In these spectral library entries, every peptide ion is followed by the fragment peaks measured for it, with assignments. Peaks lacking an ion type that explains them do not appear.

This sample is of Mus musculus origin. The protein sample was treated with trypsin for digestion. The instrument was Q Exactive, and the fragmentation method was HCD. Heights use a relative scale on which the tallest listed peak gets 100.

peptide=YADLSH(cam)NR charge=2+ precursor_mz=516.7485
112.087	5	imm R-NH3
136.076	100	imm Y
158.092	5	y1-NH3
175.119	68	y1
201.123	6	internal-LS
207.113	37	a2
235.108	9	b2
285.640	5	y4(2+)
289.163	9	y2
342.184	13	y5(2+)
350.134	17	b3
399.698	10	y6(2+)
435.218	14	y7(2+)
483.244	14	y3
570.274	32	y4
683.356	27	y5
780.363	4	y6-H2O
798.383	41	y6
869.420	23	y7
Match confidence: good, 90%

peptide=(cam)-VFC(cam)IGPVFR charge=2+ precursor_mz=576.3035
120.081	32	imm F
129.102	100	a1
133.043	4	imm C(cam)
158.093	4	y1-NH3
175.119	18	y1
276.170	44	a2
304.165	13	b2
305.161	8	y2-NH3
308.105	4	internal-FC(cam)
322.187	9	y2
464.196	6	b3
501.281	4	y4-NH3
518.308	8	y4
558.304	7	y5-NH3
688.413	30	y6
831.412	4	y7-NH3
848.443	70	y7
995.511	34	y8
Match confidence: good, 85%

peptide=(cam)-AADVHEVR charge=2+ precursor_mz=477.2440
101.071	100	a1
102.055	17	imm E
110.072	56	imm H
172.108	61	a2
175.119	64	y1
200.103	17	b2
270.647	16	y4(2+)
274.187	58	y2
315.130	19	b3
403.230	19	y3
540.288	41	y4
639.359	31	y5
754.384	65	y6
825.422	30	y7
Match confidence: good, 85%